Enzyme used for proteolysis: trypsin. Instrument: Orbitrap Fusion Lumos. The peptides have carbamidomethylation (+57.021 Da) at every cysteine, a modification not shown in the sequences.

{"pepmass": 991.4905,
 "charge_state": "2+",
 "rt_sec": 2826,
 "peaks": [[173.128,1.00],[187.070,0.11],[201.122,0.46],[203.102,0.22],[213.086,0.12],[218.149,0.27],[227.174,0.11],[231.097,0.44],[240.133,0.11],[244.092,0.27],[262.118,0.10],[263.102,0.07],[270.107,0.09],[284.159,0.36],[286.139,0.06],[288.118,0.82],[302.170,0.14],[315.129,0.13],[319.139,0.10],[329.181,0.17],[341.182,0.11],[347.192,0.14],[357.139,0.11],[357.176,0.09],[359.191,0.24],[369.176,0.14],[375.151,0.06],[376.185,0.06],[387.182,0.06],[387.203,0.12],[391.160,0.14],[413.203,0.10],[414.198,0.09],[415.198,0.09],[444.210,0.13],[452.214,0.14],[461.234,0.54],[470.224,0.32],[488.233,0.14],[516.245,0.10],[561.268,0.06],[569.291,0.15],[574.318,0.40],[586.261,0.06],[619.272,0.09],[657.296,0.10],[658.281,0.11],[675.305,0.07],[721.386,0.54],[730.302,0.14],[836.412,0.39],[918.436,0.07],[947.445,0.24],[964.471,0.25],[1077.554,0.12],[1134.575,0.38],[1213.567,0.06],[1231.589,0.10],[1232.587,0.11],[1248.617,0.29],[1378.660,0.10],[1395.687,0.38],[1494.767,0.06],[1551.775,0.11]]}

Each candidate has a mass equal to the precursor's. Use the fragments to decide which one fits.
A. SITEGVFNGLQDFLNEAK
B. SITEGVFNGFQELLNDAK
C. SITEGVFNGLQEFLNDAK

Result: A, SITEGVFNGLQDFLNEAK.

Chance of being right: 99%
Assigned peaks:
| m/z | ion |
|---|---|
| 173.128 | a2 |
| 187.070 | internal-EG |
| 201.122 | b2 |
| 203.102 | internal-TE-CO |
| 213.086 | internal-TE-H2O |
| 218.149 | y2 |
| 231.097 | internal-TE |
| 244.092 | internal-QD |
| 262.118 | internal-FN |
| 263.102 | internal-DF |
| 270.107 | internal-TEG-H2O |
| 284.159 | b3-H2O |
| 286.139 | internal-EGV |
| 288.118 | internal-TEG |
| 302.170 | b3 |
| 315.129 | internal-NEA |
| 319.139 | internal-FNG |
| 329.181 | y3-H2O |
| 347.192 | y3 |
| 357.176 | internal-LQD |
| 376.185 | internal-DFL |
| 391.160 | internal-QDF |
| 413.203 | b4-H2O |
| 414.198 | internal-GLQD |
| 444.210 | y4-NH3 |
| 461.234 | y4 |
| 470.224 | b5-H2O |
| 488.233 | b5 |
| 569.291 | b6-H2O |
| 574.318 | y5 |
| 721.386 | y6 |
| 836.412 | y7 |
| 947.445 | y8-NH3 |
| 964.471 | y8 |
| 1077.554 | y9 |
| 1134.575 | y10 |
| 1231.589 | y11-NH3 |
| 1232.587 | y11-NH3 isotope |
| 1248.617 | y11 |
| 1378.660 | y12-NH3 |
| 1395.687 | y12 |
| 1494.767 | y13 |
| 1551.775 | y14 |